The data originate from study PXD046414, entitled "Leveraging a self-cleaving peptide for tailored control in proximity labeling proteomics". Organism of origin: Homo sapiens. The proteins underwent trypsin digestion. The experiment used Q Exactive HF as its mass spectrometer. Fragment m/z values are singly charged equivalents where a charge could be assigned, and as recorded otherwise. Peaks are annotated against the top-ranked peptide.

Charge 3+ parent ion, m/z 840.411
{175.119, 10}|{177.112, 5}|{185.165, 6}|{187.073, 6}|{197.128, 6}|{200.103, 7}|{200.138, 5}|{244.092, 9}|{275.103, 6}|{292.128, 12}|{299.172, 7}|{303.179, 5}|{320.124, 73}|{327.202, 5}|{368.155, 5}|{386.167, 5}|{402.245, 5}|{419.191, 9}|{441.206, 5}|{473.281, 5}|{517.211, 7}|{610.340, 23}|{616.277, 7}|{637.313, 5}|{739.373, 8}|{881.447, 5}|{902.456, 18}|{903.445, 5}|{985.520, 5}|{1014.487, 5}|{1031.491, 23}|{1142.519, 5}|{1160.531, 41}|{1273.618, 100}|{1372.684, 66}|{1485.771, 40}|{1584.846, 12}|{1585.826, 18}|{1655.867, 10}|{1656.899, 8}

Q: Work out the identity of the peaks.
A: 175.119 y(1) | 303.179 y(2) | 402.245 y(3) | 473.281 y(4) | 610.340 y(5) | 902.456 y(7) | 1031.491 y(8) | 1160.531 y(9) | 1273.618 y(10) | 637.313 y(10)^2 | 1372.684 y(11) | 1485.771 y(12) | 1584.846 y(13) | 1655.867 y(14) | 320.124 b(3) | 419.191 b(4) | 1142.519 y(9)-H2O | 292.128 a(3) | 187.073 int GE | 200.103 int GAA | 244.092 int GEG | 299.172 int AVQ

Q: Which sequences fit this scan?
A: DGFVMGEGAAVLVLEEYEHAVQR
Assignment confidence: confident

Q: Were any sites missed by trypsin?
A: No missed cleavages.

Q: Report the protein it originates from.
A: 3-oxoacyl-[acyl-carrier-protein] synthase, mitochondrial (OXSM, Q9NWU1), residues 272 to 294.